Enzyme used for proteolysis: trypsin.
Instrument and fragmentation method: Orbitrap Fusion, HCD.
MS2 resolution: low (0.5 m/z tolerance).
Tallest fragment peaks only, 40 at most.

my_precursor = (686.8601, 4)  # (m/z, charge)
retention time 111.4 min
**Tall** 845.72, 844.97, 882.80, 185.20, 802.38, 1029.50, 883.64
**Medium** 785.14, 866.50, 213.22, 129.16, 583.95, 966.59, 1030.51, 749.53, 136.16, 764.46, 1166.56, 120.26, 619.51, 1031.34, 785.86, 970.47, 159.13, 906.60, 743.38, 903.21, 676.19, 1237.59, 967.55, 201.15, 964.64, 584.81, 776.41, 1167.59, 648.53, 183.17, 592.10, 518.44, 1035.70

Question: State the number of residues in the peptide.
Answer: Residue count: 23.

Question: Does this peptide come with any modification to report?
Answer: No modification to report.

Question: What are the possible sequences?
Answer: VLEIRPEEPIAFLAHYFENMGLR [99%]

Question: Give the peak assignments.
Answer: 844.97 = y21^3; 882.80 = y22^3; 185.20 = a2; 1029.50 = y8; 785.14 = y13^2; 866.50 = y7; 213.22 = b2; 583.95 = y9^2; 966.59 = b8; 1030.51 = y8 isotope; 749.53 = y12^2; 136.16 = imm Y; 764.46 = y19^3; 1166.56 = y9; 120.26 = imm F; 619.51 = y10^2; 676.19 = y11^2 or b17^3; 1237.59 = y10; 967.55 = b8 isotope; 1167.59 = y9 isotope; 1035.70 = a9

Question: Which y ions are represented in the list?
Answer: y7, y8, y9, y10, y12, y13, y19, y21 and y22.